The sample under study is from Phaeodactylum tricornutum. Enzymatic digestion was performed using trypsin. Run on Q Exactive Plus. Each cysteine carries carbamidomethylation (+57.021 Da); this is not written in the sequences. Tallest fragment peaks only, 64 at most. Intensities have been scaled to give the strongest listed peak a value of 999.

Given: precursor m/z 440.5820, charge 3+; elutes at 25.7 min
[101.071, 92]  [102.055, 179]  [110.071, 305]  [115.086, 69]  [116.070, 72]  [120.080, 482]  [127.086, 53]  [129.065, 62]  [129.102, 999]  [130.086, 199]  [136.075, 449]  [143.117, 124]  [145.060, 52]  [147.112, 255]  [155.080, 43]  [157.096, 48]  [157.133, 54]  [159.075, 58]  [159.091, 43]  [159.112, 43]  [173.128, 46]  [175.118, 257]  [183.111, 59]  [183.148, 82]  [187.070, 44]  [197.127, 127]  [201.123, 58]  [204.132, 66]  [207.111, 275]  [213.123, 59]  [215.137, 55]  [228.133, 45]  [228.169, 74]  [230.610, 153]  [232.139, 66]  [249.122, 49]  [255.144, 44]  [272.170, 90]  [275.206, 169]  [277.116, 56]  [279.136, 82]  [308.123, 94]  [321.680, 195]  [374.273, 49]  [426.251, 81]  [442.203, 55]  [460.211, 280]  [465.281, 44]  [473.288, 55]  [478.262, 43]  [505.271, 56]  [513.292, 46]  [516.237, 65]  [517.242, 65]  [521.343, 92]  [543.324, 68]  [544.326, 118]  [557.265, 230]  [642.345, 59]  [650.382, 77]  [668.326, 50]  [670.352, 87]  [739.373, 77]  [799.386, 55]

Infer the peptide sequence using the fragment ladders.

The 3+ precursor at m/z 440.5820 corresponds to a neutral mass of 1318.724 Da.

y ions: C-terminus first, starting mass water plus a proton (19.018):
y1 147.112: +128.094 = K
y2 275.206: +128.094 = K
y3 374.273: +99.067 = V
y4 521.343: +147.070 = F
y5 650.382: +129.039 = E
From the last y ion to the intact peptide (MH+): 669.35 = a stretch that the mass alone does not identify

b-ion series, N-terminus onward, starting at 1.007 (a proton):
b? 460.211: +459.204 = a stretch that the mass alone does not identify
b? 557.265: +97.054 = P
b? 670.352: +113.087 = L/I
b? 799.386: +129.034 = E

The steps fix <459.204>PLEFVKK, where a mass stands for residues that they leave open. Mass does not tell L from I, so L stands for either.

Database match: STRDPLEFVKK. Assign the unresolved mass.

459.204: STRD, 459.208 by calculation
Its calculated mass is 1318.725 Da, and the precursor gives 1318.724.

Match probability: 0.99
Peak labels:
y1: 147.112
y2: 275.206
y3: 374.273
y4: 521.343
y5: 650.382
b4: 460.211
b4++: 230.610
b5: 557.265
b5++: 279.136
b6: 670.352
b7: 799.386
y1-H2O: 129.102
y1-NH3: 130.086
b4-H2O: 442.203
immonium E: 102.055
immonium F: 120.080